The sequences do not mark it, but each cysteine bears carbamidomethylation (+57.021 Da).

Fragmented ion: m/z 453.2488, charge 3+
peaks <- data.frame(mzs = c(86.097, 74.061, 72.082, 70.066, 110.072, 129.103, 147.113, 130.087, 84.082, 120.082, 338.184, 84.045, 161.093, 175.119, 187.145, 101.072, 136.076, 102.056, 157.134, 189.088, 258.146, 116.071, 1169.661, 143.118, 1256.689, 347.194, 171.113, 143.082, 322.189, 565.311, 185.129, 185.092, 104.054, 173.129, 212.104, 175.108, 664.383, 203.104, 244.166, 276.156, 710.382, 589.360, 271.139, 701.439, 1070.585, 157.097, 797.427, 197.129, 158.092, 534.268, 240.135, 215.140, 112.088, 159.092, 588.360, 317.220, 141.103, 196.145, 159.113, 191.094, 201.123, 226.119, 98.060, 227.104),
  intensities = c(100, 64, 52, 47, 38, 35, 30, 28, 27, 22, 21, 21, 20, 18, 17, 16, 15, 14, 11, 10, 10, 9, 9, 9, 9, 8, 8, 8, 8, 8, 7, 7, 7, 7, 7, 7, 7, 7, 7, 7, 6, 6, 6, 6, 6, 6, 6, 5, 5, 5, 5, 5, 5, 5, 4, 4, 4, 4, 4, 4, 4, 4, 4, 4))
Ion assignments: y1 147.113, y1^2 74.061, y2 276.156, y3 347.194, y9 1070.585, y10 1169.661, y11 1256.689, b2 189.088, y1-H2O 129.103, y1-NH3 130.087, y2-H2O 258.146, b5-H2O^2 271.139, a2 161.093, IA-CO internal 157.134, IA internal 185.129, PE internal 227.104, imm(P) 70.066, imm(V) 72.082, imm(E-H2O) 84.045, imm(K-NH3) 84.082, imm(L/I) 86.097, imm(E) 102.056, imm(R-NH3) 112.088
Candidate: TSVDRIPEIAEK (confidence 0.99)
Modified residues: none
Calculated mass: 1356.7249 Da
Precursor mass error: -0.2 ppm
Intensity explained: 60%
Protein: DNA-binding transcriptional regulator AsnC (SRIMR7_30305, A0ABY3Z8G8)
Location: 10-21
Protein's organism: Streptomyces rimosus
Observed mass: 1356.725 Da

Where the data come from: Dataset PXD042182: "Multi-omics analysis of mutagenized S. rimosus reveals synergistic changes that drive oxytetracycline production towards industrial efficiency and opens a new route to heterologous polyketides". Source species: Streptomyces rimosus subsp. rimosus. Sample conditions: material: cells. Cleavage enzyme: trypsin. Acquired on Q Exactive HF. The software merged each recognised isotope cluster into one peak at charge 1.